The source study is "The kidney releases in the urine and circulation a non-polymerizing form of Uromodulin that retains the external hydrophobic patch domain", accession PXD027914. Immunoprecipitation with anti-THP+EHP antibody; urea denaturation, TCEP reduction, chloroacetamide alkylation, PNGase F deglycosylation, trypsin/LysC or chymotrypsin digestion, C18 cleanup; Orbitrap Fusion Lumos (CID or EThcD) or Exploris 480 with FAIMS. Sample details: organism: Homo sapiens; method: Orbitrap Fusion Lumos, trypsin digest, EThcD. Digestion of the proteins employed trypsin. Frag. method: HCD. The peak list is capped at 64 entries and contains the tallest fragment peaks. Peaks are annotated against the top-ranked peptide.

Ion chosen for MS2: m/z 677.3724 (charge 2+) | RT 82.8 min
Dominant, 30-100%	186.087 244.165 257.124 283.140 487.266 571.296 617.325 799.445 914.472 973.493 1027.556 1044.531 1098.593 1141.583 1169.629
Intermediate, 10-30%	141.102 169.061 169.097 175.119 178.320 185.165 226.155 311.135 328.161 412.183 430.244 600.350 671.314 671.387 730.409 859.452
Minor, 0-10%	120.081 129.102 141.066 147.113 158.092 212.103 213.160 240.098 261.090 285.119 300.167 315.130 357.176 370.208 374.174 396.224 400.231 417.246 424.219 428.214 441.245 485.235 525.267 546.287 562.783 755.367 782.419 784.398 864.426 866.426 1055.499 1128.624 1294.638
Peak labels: y10 2+ at 571.296; y10 at 1141.583; y8 at 973.493; int. PAN at 283.140; y5 at 617.325; y9 at 1044.531; y6 at 730.409; a2 at 185.165; y7 at 859.452; int. PANE at 412.183; y1 at 175.119; y4 at 546.287; y10-NH3 2+ at 562.783; b2 at 213.160; int. PANEL at 525.267; int. ANEL at 428.214; int. ANE at 315.130; int. LPAN at 396.224; y1-NH3 at 158.092; int. NEL at 357.176; y3 at 417.246
Call: VLPANELAELER [0.99]
Modifications: none; Precursor error: +0.2 ppm; Share of listed intensity explained: 33%; Bonds covered: 9 of 11; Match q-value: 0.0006; Order taken from the database: V1-L2, L10-E11
Probably co-isolated: ANAALDQAIGWPK/2 at m/z 677.86, with y1 at 147.113; b2 at 186.087; y2 at 244.165; b3 at 257.124; b4 at 328.161; y3 at 430.244; b5 at 441.245; y4 at 487.266; y5 at 600.350; y6 at 671.387; b8 at 755.367; y7 at 799.445; y8 at 914.472; y9 at 1027.556; y10 at 1098.593; y11 at 1169.629